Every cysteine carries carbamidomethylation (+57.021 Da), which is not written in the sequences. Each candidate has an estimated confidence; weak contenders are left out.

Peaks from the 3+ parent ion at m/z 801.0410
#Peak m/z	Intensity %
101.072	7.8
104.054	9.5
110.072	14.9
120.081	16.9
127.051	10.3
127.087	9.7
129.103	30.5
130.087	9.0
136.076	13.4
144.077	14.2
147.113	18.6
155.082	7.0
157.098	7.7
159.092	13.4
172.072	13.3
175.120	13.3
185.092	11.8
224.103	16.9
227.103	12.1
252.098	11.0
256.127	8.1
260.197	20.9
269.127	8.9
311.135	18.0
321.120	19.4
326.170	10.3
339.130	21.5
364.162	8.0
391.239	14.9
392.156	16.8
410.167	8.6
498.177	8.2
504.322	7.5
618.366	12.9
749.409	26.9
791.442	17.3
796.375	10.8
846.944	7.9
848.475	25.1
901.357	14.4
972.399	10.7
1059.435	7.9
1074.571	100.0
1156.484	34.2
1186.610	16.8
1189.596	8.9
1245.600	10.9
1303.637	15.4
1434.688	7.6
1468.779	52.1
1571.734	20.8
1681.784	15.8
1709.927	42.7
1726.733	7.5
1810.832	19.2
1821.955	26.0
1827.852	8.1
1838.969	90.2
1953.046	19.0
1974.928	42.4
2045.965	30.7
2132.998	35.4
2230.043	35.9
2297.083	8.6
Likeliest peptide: NGPSAFQQHMNDPEVMNLMLK (very strong)
PTMs: none
Elemental formula: C102H161N29O32S3
Calculated mass: 2400.1025 Da
Mass error: -0.5 ppm
Cleavages seen: 17 of 20
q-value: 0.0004
Taxon: Trypanosoma brucei
Neutral mass: 2400.101 Da
Assignments: imm. Q 101.072, imm. M 104.054, imm. H 110.072, imm. F 120.081, GP-CO internal 127.087, y1-H2O 129.103, y1-NH3 130.087, a2 144.077, y1 147.113, GP internal 155.082, PS-CO internal 157.098, b2 172.072, PS internal 185.092, PE internal 227.103, b3-NH3 252.098, y2 260.197, b3 269.127, PEV internal 326.170, b4-NH3 339.130, y3 391.239, b5-NH3 410.167, HMND internal 498.177, y4 504.322, y5 618.366, y6 749.409, y7 848.475, y9 1074.571, y10 1189.596, y11 1303.637, y12 1434.688, y13 1571.734, y14-H2O 1681.784, y15-NH3 1810.832, y15 1827.852, y16 1974.928, y17 2045.965, y18 2132.998, y19 2230.043

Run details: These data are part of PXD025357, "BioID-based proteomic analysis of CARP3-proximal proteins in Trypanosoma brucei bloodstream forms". The sample was prepared from Trypanosoma brucei. Conditions of this sample: material: cells; time: bloodstream form. The proteins underwent trypsin digestion. MS instrument: Q Exactive. The peak lists were processed by MaxQuant, which moves fragments of known charge to their 1+ m/z.